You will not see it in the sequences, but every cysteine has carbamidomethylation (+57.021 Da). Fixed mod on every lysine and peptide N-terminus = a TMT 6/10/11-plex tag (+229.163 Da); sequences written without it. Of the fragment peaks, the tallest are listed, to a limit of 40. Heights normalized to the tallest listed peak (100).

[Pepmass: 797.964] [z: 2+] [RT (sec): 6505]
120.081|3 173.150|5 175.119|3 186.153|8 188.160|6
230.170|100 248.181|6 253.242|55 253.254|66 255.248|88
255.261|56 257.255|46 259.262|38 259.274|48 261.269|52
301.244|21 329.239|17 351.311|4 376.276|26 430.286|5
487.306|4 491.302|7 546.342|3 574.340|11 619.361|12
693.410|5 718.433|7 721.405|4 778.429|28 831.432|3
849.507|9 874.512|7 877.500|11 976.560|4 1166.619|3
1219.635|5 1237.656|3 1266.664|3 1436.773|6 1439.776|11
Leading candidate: VTGSFGVVQDK, 99%
Modified residues: only the fixed ones
Chemical formula: C66[13C]8H121N15[15N]2O21
Intensity explained: 36%
Protein's organism: Mytilus galloprovincialis
Measured neutral mass: 1593.913 Da
Assignments: 376.276 is y_1, 491.302 is y_2, 619.361 is y_3, 718.433 is y_4, 874.512 is y_6, 329.239 is b_1, 430.286 is b_2, 487.306 is b_3, 574.340 is b_4, 721.405 is b_5, 778.429 is b_6, 877.500 is b_7, 976.560 is b_8, 1219.635 is b_10, 301.244 is a_1, 546.342 is a_4, 693.410 is a_5, 849.507 is a_7, 120.081 is imm F, 230.170 is intact tag

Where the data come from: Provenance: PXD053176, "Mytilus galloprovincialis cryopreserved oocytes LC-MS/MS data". Taxon: Mytilus galloprovincialis. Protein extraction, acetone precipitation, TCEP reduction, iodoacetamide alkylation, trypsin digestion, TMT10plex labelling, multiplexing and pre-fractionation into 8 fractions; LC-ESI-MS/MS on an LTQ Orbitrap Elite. The sample: material: oocytes; multiplexed conditions: seawater control, DMSO 1.5 M, ethylene glycol 1.5 M, each cryoprotectant with flash freezing or monitored slow freezing; fraction: 6. Digestion: trypsin. Note that the instrument was LTQ Orbitrap Elite.